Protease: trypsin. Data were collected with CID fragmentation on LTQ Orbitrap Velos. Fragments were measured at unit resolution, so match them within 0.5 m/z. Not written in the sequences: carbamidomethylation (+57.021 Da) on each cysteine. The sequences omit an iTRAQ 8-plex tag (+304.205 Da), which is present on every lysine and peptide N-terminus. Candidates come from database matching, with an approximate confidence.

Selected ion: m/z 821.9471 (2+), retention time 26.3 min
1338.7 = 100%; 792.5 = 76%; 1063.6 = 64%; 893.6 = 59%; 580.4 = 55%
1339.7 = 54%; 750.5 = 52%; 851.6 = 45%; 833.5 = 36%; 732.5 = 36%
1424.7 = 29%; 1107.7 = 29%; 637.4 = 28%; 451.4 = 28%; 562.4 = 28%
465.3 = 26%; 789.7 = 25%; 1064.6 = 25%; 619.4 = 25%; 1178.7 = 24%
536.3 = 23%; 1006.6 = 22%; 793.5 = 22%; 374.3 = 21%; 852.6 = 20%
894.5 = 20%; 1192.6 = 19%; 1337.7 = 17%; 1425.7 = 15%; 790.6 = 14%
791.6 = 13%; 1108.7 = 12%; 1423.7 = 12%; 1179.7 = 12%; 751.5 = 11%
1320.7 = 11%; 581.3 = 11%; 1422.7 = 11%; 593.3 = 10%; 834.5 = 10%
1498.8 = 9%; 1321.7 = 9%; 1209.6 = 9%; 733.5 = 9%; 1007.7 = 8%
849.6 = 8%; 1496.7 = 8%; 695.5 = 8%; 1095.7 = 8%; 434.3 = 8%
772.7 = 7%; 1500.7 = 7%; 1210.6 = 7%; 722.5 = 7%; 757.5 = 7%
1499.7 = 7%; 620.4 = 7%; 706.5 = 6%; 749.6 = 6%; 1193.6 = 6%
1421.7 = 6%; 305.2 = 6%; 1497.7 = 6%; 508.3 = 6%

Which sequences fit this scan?
CATITPDEK [high]

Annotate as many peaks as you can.
m/z 451.4: y1
m/z 580.4: y2
m/z 695.5: y3
m/z 792.5: y4
m/z 893.6: y5
m/z 1006.6: y6
m/z 1107.7: y7
m/z 1178.7: y8
m/z 465.3: b1
m/z 536.3: b2
m/z 637.4: b3
m/z 750.5: b4
m/z 851.6: b5
m/z 1063.6: b7
m/z 1192.6: b8
m/z 434.3: y1-NH3
m/z 562.4: y2-H2O
m/z 619.4: b3-H2O
m/z 732.5: b4-H2O
m/z 833.5: b5-H2O
m/z 508.3: a2
m/z 722.5: a4
m/z 581.3: y2 iso1
m/z 733.5: b4-H2O iso1
m/z 751.5: b4 iso1
m/z 793.5: y4 iso1
m/z 834.5: b5-H2O iso1
m/z 852.6: b5 iso1
m/z 894.5: y5 iso1
m/z 1007.7: y6 iso1
m/z 1064.6: b7 iso1
m/z 1108.7: y7 iso1
m/z 1179.7: y8 iso1
m/z 1193.6: b8 iso1

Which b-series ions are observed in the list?
b1, b2, b3, b4, b5, b7 and b8.